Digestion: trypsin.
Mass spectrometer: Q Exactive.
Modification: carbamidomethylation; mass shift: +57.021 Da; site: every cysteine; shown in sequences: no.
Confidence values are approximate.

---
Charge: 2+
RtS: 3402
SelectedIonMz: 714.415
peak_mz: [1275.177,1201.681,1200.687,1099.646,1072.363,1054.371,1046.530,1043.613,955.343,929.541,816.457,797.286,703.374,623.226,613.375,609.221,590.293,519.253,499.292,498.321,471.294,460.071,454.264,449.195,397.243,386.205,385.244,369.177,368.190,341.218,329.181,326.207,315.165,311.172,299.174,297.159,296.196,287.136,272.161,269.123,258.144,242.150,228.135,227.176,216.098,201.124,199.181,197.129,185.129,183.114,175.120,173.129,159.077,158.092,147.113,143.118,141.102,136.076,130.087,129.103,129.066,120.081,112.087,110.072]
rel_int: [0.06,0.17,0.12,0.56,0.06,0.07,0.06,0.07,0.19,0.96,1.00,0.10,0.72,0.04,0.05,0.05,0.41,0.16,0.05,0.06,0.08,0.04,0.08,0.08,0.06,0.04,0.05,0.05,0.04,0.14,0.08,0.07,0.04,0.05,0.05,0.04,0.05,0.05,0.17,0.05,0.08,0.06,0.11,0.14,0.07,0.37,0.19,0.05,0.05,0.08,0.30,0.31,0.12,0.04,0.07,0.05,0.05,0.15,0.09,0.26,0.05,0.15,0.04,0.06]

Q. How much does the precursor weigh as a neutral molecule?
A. Applying (m/z − 1.00728) × 2 yields 1426.815 Da.

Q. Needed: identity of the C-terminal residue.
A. R, arginine.

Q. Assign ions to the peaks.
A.
mz,ion
816.457,y(7)
929.541,y(8)
703.374,y(6)
1099.646,y(10)
590.293,y(5)
201.124,internal VT
173.129,internal VT-CO
175.120,y(1)
199.181,internal LL-CO
272.161,internal TGL
1201.681,y(11) isotope
519.253,y(4)
227.176,internal LL
159.077,internal TG
1200.687,y(11)
228.135,b(3)
258.144,internal GVT
183.114,internal VT-H2O
329.181,b(4)
471.294,a(6)
216.098,internal NT
499.292,b(6)
129.066,b(2)
287.136,y(2)-NH3
385.244,internal TGLL
185.129,internal IA
311.172,b(4)-H2O
299.174,internal IAN
386.205,b(5)
112.087,imm(R-NH3)
315.165,internal GVTG
158.092,y(1)-NH3
368.190,b(5)-H2O

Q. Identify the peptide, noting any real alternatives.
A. AGVTGLLLIANTER, probability 99%